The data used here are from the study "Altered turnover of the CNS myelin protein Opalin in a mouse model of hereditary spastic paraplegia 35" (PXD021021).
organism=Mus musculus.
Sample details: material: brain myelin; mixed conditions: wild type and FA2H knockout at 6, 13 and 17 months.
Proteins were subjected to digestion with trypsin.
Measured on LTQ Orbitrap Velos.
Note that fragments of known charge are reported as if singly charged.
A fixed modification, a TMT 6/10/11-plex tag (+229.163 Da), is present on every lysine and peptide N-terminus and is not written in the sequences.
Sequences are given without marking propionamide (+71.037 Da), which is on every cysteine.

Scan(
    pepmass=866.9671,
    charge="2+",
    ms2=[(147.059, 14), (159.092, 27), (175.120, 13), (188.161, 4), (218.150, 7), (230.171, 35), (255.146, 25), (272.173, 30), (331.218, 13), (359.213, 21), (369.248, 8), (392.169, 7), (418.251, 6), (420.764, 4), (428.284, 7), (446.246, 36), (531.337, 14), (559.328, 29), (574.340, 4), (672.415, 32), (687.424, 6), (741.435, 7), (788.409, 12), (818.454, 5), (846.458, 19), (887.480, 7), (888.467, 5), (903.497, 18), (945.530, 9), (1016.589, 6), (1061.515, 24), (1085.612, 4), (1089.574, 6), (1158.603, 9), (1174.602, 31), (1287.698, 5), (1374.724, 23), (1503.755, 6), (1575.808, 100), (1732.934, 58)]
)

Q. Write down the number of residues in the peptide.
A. It contains 13 residues.

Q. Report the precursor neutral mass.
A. The calculation (m/z − 1.00728) × 2 returns 1731.920 Da.

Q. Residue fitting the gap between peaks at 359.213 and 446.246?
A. Between the peaks lies a gap of 87.033, matching serine (S), for which the residue mass is 87.032.

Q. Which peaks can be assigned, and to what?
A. y1 +R (175.120), y2 +P (272.173), y7 (788.409), y8 +V (887.480), y9 +C (1061.515), y10 +I (1174.602), y11 +I (1287.698), y12 +S (1374.724), b1 +E (359.213), b2 +S (446.246), b3 +I (559.328), b4 +I (672.415), b5 +C (846.458), b6 +V (945.530), b8 +GS (1089.574), y2-NH3 (255.146), b9-H2O (1158.603), a1 (331.218), a2 (418.251), a3 (531.337), parent (1732.934), immonium W (159.092), whole tag (230.171)

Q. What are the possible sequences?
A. ESIICVGSSWVPR
Estimated probability: 99%

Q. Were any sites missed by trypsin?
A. No site was missed.

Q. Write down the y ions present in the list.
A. y1, y2, y7, y8, y9, y10, y11 and y12.